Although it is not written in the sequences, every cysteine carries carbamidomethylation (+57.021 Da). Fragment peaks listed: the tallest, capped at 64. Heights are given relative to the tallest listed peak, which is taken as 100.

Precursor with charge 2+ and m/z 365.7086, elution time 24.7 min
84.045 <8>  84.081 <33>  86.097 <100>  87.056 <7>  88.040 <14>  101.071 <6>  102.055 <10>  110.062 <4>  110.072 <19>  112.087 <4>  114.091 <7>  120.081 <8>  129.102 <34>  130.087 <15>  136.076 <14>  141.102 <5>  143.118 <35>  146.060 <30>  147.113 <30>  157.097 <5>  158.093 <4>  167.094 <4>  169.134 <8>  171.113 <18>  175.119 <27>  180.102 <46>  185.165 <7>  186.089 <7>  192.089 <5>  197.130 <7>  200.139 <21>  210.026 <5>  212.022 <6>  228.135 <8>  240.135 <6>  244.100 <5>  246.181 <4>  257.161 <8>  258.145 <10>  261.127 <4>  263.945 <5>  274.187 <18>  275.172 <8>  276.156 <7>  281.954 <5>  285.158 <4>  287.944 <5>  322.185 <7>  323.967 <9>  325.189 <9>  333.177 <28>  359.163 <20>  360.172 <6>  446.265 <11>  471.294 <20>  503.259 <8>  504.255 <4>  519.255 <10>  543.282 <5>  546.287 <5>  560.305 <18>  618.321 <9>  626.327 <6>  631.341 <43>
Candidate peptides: {"VANIGEK": "99%"}
Modifications: none
Theoretical neutral mass: 729.4021 Da
Precursor mass error: +0.7 ppm
Intensity explained: 49%
Residues whose order the peaks leave open: none
Labelled peaks: y1 = 147.11 | y2 = 276.16 | y3 = 333.18 | y4 = 446.27 | y5 = 560.31 | y6 = 631.34 | b2 = 171.11 | b3 = 285.16 | y1-H2O = 129.10 | y1-NH3 = 130.09 | y2-H2O = 258.15 | y5-NH3 = 543.28 | a2 = 143.12 | a3 = 257.16 | imm. E-H2O = 84.05 | imm. K-NH3 = 84.08 | imm. L/I = 86.10 | imm. N = 87.06 | imm. E = 102.06

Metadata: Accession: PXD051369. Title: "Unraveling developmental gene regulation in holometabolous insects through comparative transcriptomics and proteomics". Sampled organism(s): Bombyx mori. Proteins were cut into peptides with trypsin. Spectra from Orbitrap Exploris 480, fragmentation method HCD.